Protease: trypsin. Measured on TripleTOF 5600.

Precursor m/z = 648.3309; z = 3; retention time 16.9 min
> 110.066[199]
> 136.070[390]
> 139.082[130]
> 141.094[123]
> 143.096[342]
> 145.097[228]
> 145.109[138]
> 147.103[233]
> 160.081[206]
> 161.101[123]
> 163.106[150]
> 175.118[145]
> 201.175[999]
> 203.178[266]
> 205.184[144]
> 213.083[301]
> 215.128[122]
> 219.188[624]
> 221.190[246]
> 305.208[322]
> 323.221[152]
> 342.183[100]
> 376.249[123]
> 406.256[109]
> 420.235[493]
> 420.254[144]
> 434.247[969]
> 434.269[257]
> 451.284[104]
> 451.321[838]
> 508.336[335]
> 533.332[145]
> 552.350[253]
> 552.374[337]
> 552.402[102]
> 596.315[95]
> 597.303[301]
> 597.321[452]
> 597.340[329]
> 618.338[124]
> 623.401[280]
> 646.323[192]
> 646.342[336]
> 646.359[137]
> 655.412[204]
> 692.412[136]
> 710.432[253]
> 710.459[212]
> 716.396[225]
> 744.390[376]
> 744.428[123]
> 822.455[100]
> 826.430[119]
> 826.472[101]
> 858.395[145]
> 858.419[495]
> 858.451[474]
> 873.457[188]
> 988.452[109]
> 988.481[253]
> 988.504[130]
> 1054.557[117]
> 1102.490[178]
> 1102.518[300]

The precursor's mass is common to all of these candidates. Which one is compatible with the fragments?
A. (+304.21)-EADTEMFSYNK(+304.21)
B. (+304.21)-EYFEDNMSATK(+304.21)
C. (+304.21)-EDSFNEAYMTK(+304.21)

(+304.21)-EYFEDNMSATK(+304.21), labeled B.

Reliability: very high
Identified fragments: 406.256: a1, 434.247: b1, 451.321: y1, 552.374: y2, 597.321: b2, 623.401: y3, 692.412: y4-H2O, 710.432: y4, 716.396: a3, 744.390: b3, 988.452: b5, 1102.490: b6